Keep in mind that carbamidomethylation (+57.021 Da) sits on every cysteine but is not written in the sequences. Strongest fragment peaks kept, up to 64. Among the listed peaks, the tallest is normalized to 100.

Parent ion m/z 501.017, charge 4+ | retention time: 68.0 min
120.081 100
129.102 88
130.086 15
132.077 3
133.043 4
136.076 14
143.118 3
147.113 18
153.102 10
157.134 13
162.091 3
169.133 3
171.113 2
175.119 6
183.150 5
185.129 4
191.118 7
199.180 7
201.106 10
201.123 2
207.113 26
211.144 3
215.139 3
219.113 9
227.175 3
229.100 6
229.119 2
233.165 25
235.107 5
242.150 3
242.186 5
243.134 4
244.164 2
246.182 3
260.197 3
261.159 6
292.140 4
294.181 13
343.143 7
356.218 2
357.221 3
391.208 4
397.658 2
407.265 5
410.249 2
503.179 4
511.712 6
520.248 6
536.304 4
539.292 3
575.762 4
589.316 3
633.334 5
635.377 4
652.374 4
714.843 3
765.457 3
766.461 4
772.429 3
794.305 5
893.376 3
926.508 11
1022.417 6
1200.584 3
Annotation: 147.113 = y1 | 294.181 = y2 | 407.265 = y3 | 536.304 = y4 | 635.377 = y5 | 772.429 = y6 | 926.508 = y8 | 1200.584 = y10 | 714.843 = y12²⁺ | 261.159 = b2 | 129.102 = y1-H2O | 130.086 = y1-NH3 | 233.165 = a2 | 292.140 = internal-PGH | 343.143 = internal-PMN | 391.208 = internal-PGHV | 520.248 = internal-PGHVE | 633.334 = internal-PGHVEI | 120.081 = immonium F | 133.043 = immonium C(cam)
Proposed peptides: {"LFALKPMNCPGHVEIFK": "99%"}
Share of listed intensity explained: 60%
Backbone bonds with an ion: 10 of 16
Source protein: Threonine--tRNA ligase (thrS, Q73NR2)
Position in protein: 268-284
Measured neutral mass: 2000.039 Da
Order not fixed by the main ion series: L1-F2, A3-K5, P6-M7, N8-C9, P10-G11

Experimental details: Source organism: Treponema denticola ATCC 35405. The sample: strain: ATCC 35405. Proteins were subjected to digestion with trypsin. The spectra were recorded on Q Exactive.